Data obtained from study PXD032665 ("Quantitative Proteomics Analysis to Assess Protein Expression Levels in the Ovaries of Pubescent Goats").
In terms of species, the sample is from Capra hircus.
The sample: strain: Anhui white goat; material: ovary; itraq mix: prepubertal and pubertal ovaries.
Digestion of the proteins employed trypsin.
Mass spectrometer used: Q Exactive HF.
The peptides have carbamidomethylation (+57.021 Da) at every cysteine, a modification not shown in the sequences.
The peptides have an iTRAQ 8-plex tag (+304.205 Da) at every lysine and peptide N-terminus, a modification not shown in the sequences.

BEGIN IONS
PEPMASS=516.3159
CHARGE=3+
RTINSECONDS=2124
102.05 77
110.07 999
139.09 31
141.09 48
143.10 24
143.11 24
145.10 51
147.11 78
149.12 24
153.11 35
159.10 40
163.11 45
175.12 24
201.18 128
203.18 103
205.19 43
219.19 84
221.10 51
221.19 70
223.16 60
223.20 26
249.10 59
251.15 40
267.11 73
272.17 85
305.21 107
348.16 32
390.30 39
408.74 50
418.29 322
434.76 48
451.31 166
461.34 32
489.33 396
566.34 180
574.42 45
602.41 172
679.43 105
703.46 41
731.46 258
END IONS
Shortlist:
1. IAIEHLDK: 0.99
Monoisotopic mass: 1545.9340 Da
Explained intensity: 76%
Backbone bonds with an ion: 7 of 7
Source protein: T-complex protein 1 subunit epsilon (CCT5, A0A452F3U3)
Measured neutral mass: 1545.926 Da
Order taken from the database: none
Explained peaks:
E immonium	102.05
H immonium	110.07
internal HL-CO	223.16
internal EH-H2O	249.10
internal HL	251.15
internal EH	267.11
cleaved tag	305.21
a1+	390.30
y4++	408.74
b1+	418.29
b5++	434.76
y1+	451.31
a2+	461.34
b2+	489.33
y2+	566.34
a3+	574.42
b3+	602.41
y3+	679.43
a4+	703.46
b4+	731.46